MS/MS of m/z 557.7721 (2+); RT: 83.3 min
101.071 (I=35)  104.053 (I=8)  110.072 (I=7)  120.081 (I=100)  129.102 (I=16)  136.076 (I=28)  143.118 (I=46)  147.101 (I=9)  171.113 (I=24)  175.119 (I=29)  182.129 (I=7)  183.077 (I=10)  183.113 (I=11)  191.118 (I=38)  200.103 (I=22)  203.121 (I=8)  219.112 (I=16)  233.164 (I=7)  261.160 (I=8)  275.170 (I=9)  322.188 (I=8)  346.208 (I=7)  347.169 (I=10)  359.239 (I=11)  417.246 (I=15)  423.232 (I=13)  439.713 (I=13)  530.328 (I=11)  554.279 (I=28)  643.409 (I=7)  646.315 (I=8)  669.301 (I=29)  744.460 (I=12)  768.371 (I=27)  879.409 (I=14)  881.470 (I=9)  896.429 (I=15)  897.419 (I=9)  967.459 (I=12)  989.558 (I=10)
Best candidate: FAQVDMTFR (confidence 99%)
Modifications: none
Calculated monoisotopic mass: 1113.5277 Da
Taxon: Chlamydomonas reinhardtii
Peak assignments: 101.07 -> immonium Q, 104.05 -> immonium M, 120.08 -> immonium F, 175.12 -> y1, 191.12 -> a2, 200.10 -> AQ internal, 219.11 -> b2, 322.19 -> y2, 347.17 -> b3, 423.23 -> y3, 439.71 -> y7-H2O^2, 554.28 -> y4, 669.30 -> y5, 768.37 -> y6, 879.41 -> y7-NH3, 896.43 -> y7, 967.46 -> y8
Probable second peptide in the scan: GIAQTLIAAGAK (2+, m/z 557.34): 171.11 -> b2, 275.17 -> y3, 346.21 -> y4, 417.25 -> y5, 530.33 -> y6, 643.41 -> y7, 744.46 -> y8

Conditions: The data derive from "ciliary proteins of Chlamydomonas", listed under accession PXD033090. Taxonomy: Chlamydomonas reinhardtii. The study asks how different transition zone proteins control the protein composition of cilia in Chlamydomonas reinhardtii. Cilia were isolated from wild type and three transition zone mutants (tctn1, cep290, nphp4) and profiled by label-free proteomics. Conditions of this sample: strain: 21gr (CC-1690, mt+); genotype: wild type; material: cilia. The digestion used trypsin. Which instrument and fragmentation? Q Exactive HF and HCD.